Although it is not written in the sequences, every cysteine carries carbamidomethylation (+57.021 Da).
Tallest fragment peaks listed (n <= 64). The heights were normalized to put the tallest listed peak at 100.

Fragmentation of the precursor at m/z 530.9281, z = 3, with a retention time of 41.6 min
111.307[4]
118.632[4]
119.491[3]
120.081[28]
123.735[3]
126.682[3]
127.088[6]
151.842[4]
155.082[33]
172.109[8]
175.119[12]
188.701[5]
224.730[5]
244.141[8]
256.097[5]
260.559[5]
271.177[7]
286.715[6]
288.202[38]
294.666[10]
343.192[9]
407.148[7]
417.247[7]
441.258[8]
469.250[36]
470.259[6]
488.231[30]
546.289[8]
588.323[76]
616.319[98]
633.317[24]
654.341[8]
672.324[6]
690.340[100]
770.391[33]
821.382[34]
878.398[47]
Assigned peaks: 120.081 immonium F, 127.088 internal GP-CO, 155.082 internal GP, 175.119 y_1, 244.141 b_2, 271.177 y_2-NH3, 288.202 y_2, 417.247 y_3, 441.258 a_5, 469.250 b_5, 488.231 y_9(2+), 546.289 y_4, 588.323 a_6, 616.319 b_6, 633.317 y_5, 672.324 y_6-H2O, 690.340 y_6, 770.391 b_8, 821.382 y_7, 878.398 y_8
Putative peptide: SRGPAFPGMGSEELR [confident]
Molecular formula: C67H107N21O22S | Calculated monoisotopic mass: 1589.7620 Da | Precursor mass error: +0.3 ppm | Bonds covered: 11 of 14 | Species: Homo sapiens | Precursor neutral mass: 1589.762 Da | Order not fixed by the main ion series: S1-R2, G3-A5

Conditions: The origin of the sample is Homo sapiens. Fragmentation by HCD.